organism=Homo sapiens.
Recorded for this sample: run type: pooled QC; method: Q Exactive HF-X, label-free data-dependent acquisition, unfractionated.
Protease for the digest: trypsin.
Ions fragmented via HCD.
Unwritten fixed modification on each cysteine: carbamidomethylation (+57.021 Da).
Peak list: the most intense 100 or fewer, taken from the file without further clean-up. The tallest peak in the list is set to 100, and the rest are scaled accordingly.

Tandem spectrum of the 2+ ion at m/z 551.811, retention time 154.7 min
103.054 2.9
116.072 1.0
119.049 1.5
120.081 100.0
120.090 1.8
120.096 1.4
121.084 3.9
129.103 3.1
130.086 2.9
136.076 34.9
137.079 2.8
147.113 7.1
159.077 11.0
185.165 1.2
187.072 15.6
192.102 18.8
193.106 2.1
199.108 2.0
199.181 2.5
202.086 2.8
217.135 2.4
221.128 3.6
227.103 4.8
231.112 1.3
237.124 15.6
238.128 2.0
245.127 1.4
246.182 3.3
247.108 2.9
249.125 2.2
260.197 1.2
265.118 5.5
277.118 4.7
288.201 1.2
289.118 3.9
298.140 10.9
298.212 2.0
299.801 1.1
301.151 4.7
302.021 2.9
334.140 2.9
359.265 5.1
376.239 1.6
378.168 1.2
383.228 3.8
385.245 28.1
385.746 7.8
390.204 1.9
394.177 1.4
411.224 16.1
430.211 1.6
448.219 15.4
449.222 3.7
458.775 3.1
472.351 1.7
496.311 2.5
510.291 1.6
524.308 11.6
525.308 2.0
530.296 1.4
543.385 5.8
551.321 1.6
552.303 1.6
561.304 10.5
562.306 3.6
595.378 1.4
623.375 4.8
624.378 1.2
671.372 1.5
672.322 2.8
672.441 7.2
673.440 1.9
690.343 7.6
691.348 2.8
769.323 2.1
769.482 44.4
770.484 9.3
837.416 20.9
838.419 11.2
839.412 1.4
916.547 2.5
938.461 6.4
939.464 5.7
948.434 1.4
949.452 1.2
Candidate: DAFPEAIIVK (confident, 99%)
Chemical formula: C52H83N11O15 | Theoretical neutral mass: 1101.6070 Da | Explained intensity: 56% | Bonds covered: 7 of 9 | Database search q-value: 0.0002 | Order not fixed by the main ion series: D1-A2, P4-E5
Fragment ions:
imm(F)	120.08
imm(F) iso1	121.08
y1-H2O+	129.10
y1-NH3+	130.09
y1+	147.11
a2+	159.08
b2+	187.07
internal PE-CO	199.11
internal FP-CO	217.14
internal PE	227.10
internal FP	245.13
y2+	246.18
internal PEA	298.14
internal AII	298.21
b3+	334.14
y3+	359.27
y7-H2O++	376.24
y7++	385.25
y7++ iso1	385.75
internal PEAI	411.22
y8++	458.78
y4+	472.35
internal PEAII	524.31
internal PEAII iso1	525.31
y5+	543.39
internal PEAIIV	623.38
internal PEAIIV iso1	624.38
y7+	769.48
y7+ iso1	770.48
y8+	916.55